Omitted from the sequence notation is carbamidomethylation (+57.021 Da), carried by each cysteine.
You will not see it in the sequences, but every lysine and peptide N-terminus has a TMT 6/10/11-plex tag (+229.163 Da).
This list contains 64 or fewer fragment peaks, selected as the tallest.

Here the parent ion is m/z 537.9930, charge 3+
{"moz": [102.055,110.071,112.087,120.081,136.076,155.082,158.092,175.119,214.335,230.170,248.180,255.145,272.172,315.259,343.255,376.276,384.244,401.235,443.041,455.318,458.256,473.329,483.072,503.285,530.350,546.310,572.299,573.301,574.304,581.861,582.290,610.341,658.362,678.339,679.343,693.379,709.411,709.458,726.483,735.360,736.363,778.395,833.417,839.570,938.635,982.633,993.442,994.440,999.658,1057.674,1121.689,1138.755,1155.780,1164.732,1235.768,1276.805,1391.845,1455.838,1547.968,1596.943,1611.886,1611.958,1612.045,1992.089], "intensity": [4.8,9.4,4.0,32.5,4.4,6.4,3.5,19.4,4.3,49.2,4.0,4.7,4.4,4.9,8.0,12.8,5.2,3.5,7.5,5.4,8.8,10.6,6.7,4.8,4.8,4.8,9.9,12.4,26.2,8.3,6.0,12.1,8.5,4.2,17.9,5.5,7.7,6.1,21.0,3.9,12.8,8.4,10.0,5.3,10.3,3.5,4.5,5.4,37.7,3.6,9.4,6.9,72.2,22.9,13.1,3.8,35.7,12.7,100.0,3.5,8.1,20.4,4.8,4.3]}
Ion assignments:
y1 +R	175.119
y2 +P	272.172
y4 +PK	726.483
y5 +L	839.570
y6 +V	938.635
y8 +PE	1164.732
y9 +A	1235.768
y1-NH3	158.092
y2-NH3	255.145
y4-NH3	709.458
b2-CH4SO	384.244
b4-CH4SO	610.341
b5-CH4SO	709.411
b8-CH4SO	1276.805
precursor	1611.958
imm E	102.055
imm R-NH3	112.087
tag ion	230.170
Best match: M[+15.9949]APEVLPKPR, highly likely
Modified residues: oxidation on M1
Molecular formula: C67[13C]8H128N16[15N]2O18S
Calculated monoisotopic mass: 1610.9584 Da
Precursor error: -0.7 ppm
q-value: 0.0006
Protein: Cytochrome c oxidase subunit 6C (COX6C, P09669)
Species: Homo sapiens
Neutral mass: 1610.957 Da
Stretches of unproven order: P3-E4, P7-K8

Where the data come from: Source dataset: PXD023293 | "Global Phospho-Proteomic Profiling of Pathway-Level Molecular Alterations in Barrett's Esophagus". Sample: Homo sapiens. Conditions of this sample: material: esophageal biopsy; multiplexed: Barrett's esophagus, paired adjacent normal and non-Barrett's control biopsies. The enzyme used for digestion was trypsin. Note that the instrument was Q Exactive HF-X. Note that fragments of known charge are reported as if singly charged.